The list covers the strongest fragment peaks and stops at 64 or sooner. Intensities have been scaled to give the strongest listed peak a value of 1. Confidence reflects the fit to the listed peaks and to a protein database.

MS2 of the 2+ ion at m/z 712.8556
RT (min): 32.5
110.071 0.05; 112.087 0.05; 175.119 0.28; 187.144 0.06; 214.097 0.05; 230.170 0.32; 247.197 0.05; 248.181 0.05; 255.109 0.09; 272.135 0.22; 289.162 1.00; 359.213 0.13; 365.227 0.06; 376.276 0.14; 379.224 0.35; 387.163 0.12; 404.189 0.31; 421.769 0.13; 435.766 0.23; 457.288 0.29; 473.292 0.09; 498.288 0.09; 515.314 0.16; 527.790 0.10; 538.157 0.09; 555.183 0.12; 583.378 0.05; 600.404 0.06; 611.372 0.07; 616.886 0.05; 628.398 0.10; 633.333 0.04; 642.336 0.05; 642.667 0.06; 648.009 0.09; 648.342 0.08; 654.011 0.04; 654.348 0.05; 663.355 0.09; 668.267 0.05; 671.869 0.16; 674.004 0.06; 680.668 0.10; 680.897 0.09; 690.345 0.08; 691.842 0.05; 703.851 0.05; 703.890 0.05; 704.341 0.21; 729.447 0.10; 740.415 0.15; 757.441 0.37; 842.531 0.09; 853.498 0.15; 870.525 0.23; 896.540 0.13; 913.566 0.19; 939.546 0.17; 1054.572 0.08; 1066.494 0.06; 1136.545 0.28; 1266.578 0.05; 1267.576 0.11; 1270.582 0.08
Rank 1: (tmt)-ERLELC(triox)DNR
Estimated probability: 0.90
Not ruled out: n/a
Precursor mass error: +2.7 ppm
Bonds covered: 8 of 8
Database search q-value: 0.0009
From protein: Cytochrome b-c1 complex subunit 6, mitochondrial (Uqcrh, P99028)
Measured neutral mass: 1423.697 Da
Order taken from the database: none
Marked peaks: 289.162 is y2 | 757.441 is b4 | 379.224 is b4 2+ | 230.170 is cleaved tag | 404.189 is y3 | 1136.545 is b7 | 175.119 is y1 | 870.525 is b5 | 435.766 is b5 2+ | 272.135 is y2-NH3 | 704.341 is precursor-NH3 2+ | 515.314 is b2 | 740.415 is b4-NH3 | 853.498 is b5-NH3 | 359.213 is b1 | 387.163 is y3-NH3 | 555.183 is y4 | 628.398 is b3 | 729.447 is a4 | 842.531 is a5 | 498.288 is b2-NH3 | 538.157 is y4-NH3 | 611.372 is b3-NH3 | 600.404 is a3 | 1066.494 is y8 | 703.851 is precursor-H2O 2+ | 112.087 is imm(R-NH3) | 668.267 is y5

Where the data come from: The sample material stems from Mus musculus. Sample conditions: strain: C57BL/6J; material: quadriceps muscle; extract: TiO2 phosphopeptide enrichment (acetyl-lysine flow-through); sex: male; mixed groups: young, aged, aged + Corylin, pooled reference. Digestion was done with trypsin. Mass spectrometer: Orbitrap Fusion Lumos.